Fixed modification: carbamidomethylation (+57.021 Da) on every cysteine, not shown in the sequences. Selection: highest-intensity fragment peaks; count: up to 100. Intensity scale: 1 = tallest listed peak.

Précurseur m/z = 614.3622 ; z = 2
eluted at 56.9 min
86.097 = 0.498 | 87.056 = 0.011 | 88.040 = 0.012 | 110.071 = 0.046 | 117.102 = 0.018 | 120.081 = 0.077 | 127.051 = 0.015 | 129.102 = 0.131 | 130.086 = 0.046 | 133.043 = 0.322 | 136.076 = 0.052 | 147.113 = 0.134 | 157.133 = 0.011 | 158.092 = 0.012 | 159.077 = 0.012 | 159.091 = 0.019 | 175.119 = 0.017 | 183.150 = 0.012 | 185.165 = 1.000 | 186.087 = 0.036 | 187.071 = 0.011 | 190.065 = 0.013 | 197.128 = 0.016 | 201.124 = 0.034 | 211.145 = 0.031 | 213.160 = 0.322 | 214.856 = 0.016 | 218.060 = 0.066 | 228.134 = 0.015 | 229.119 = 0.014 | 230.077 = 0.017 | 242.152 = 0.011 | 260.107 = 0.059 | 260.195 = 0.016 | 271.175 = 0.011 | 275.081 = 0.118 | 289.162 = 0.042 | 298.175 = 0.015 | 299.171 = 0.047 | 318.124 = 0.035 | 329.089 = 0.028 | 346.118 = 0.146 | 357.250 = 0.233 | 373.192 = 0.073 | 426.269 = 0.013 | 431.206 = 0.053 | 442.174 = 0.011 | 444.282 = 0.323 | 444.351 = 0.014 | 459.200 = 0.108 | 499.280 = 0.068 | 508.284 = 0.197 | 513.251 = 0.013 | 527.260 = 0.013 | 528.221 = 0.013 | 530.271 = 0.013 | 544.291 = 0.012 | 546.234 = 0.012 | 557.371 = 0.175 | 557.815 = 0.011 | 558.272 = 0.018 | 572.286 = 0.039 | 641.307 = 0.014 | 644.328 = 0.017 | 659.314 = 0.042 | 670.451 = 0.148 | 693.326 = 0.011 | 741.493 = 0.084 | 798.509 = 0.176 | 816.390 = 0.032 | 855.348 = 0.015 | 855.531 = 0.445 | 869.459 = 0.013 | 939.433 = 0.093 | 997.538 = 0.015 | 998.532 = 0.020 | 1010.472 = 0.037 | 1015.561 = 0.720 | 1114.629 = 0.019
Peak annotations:
mz,ion
147.113,y1 +K
260.195,y2 +I
357.250,y3 +P
444.282,y4 +S
557.371,y5 +I
670.451,y6 +I
741.493,y7 +A
798.509,y8 +G
855.531,y9 +G
1015.561,y10 +C
508.284,y10 2+
1114.629,y11 +V
557.815,y11 2+
213.160,b2 +LV
373.192,b3 +C
558.272,b6 +GGA
129.102,y1-H2O
130.086,y1-NH3
426.269,y4-H2O
998.532,y10-NH3
499.280,y10-H2O 2+
185.165,a2
183.150,int(PI-CO)
186.087,int(GGA)
190.065,int(CG-CO)
201.124,int(IS)
211.145,int(PI)
218.060,int(CG)
242.152,int(GAI)
260.107,int(VC)
275.081,int(CGG)
298.175,int(ISP)
299.171,int(GGAI)
346.118,int(CGGA)
86.097,imm L/I
133.043,imm C(cam)
Proposed peptides:
  LVCGGAIISPIK	confident
Elemental formula: C55H98N14O15S; Calculated monoisotopic mass: 1226.7057 Da; Backbone bonds with an ion: 11 of 11; Species: Nasonia vitripennis

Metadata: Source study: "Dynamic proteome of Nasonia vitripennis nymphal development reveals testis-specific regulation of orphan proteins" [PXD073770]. The sample was obtained from Nasonia vitripennis. Peptides were produced with trypsin as the protease. The measurements were made on Q Exactive HF.